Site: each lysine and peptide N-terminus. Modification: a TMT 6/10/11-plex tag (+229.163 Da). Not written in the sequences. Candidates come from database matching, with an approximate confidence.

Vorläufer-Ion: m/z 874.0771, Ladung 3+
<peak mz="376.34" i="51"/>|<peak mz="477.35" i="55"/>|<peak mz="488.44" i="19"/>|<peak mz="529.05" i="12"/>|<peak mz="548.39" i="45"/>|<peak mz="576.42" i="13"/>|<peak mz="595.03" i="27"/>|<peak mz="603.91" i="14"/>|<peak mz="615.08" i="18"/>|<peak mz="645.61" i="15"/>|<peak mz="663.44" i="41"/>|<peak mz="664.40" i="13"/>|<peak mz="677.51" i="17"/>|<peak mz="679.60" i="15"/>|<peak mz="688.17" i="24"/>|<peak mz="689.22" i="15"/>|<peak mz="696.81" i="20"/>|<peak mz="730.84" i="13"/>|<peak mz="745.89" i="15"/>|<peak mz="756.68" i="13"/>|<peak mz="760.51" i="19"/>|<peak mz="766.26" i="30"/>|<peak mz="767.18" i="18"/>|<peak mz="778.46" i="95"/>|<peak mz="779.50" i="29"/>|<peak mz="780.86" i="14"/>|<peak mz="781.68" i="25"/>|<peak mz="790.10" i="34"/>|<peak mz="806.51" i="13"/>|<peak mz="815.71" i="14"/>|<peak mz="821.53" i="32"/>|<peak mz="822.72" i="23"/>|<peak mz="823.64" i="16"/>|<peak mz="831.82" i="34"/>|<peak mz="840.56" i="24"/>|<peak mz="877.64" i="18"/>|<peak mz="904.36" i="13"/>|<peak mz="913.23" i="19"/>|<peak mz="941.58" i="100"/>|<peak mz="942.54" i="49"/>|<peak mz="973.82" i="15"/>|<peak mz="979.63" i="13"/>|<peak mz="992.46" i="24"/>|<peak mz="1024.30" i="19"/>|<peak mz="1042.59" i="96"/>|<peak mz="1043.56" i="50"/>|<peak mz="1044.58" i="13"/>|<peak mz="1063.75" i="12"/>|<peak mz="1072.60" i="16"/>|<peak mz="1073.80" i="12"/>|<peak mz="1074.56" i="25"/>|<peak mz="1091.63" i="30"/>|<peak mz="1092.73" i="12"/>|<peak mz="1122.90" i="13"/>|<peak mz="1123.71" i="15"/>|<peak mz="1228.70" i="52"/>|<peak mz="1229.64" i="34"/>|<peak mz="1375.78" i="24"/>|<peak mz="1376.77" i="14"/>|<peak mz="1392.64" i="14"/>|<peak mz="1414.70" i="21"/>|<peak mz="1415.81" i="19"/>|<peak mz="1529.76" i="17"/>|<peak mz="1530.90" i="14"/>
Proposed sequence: QYANDNGVDGEWTYDDATK
Reliability: 99%
Alternatives: none close
Chemical formula: C108[13C]8H168N26[15N]2O41
Theoretical neutral mass: 2619.2131 Da
Share of listed intensity explained: 69%
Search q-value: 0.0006
Protein's organism: Streptococcus sp.
Explained peaks: y1 (376.34); y2 (477.35); y3 (548.39); b9-H2O(2+) (595.03); b9(2+) (603.91); y8(2+) (615.08); y4 (663.44); y4 iso1 (664.40); y9(2+) (679.60); b11(2+) (696.81); y5-H2O (760.51); y5 (778.46); y5 iso1 (779.50); b12(2+) (790.10); b5 (821.53); b13(2+) (840.56); y6 (941.58); y6 iso1 (942.54); b15(2+) (979.63); b7 (992.46); y7 (1042.59); y7 iso1 (1043.56); b17-H2O(2+) (1063.75); b17(2+) (1072.60); b8-NH3 (1074.56); b8 (1091.63); b8 iso1 (1092.73); y8 (1228.70); y8 iso1 (1229.64); b11 (1392.64); y10 (1414.70); y10 iso1 (1415.81); y11 (1529.76); y11 iso1 (1530.90)

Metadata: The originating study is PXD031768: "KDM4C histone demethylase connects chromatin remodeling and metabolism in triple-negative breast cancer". The sample was obtained from Homo sapiens. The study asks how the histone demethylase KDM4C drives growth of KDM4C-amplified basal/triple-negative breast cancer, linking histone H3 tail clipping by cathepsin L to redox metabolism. The sample: extract: KDM4C chromatin immunoprecipitation (RIME). The proteins were cleaved with trypsin. Peptides were fragmented with CID and the spectra were recorded on LTQ Orbitrap Velos. MS2 resolution: low (0.5 m/z tolerance).